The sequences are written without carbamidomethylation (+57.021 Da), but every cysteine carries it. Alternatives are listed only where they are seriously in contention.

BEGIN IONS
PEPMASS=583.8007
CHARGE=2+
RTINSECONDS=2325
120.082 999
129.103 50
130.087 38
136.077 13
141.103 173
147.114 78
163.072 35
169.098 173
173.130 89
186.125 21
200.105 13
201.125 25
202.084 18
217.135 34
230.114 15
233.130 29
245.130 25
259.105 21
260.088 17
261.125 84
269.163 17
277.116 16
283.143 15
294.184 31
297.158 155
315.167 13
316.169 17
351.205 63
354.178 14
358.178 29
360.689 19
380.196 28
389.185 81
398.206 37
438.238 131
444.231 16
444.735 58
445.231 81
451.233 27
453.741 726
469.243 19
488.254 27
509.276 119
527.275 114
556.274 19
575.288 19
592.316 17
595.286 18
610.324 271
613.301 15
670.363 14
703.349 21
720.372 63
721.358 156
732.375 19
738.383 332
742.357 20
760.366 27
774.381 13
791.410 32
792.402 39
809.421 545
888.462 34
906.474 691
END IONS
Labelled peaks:
- 147.11: y(1) +K
- 294.18: y(2) +F
- 351.21: y(3) +G
- 438.24: y(4) +S
- 509.28: y(5) +A
- 610.32: y(6) +T
- 738.38: y(7) +Q
- 809.42: y(8) +A
- 906.47: y(9) +P
- 453.74: y(9)^2+
- 527.28: y(10)^2+ +F
- 261.13: b(2) +(ac)-AF
- 358.18: b(3) +P
- 129.10: y(1)-H2O
- 130.09: y(1)-NH3
- 592.32: y(6)-H2O
- 720.37: y(7)-H2O
- 721.36: y(7)-NH3
- 360.69: y(7)-H2O^2+
- 791.41: y(8)-H2O
- 792.40: y(8)-NH3
- 888.46: y(9)-H2O
- 444.74: y(9)-H2O^2+
- 445.23: y(9)-NH3^2+
- 233.13: a(2)
- 575.29: precursor-NH3^2+
- 141.10: internal-PA-CO
- 169.10: internal-PA
- 200.11: internal-AQ
- 217.14: internal-FP-CO
- 230.11: internal-QT
- 245.13: internal-FP
- 297.16: internal-PAQ
- 316.17: internal-FPA
- 398.21: internal-PAQT
- 444.23: internal-FPAQ
- 469.24: internal-PAQTA
- 556.27: internal-PAQTAS
- 120.08: Imm-F
Interpretation: (ac)-AFPAQTASGFK [0.99]
Calculated monoisotopic mass: 1165.5768 Da | Error: +8.6 ppm | Protein: BAR/IMD domain-containing adapter protein 2 (BAIAP2, Q9UQB8) | Protein positions: 477-487 | Protein's organism: Homo sapiens | Precursor neutral mass: 1165.587 Da

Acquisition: The sample comes from Homo sapiens. Proteolysis: trypsin. Ion dissociation was performed by HCD.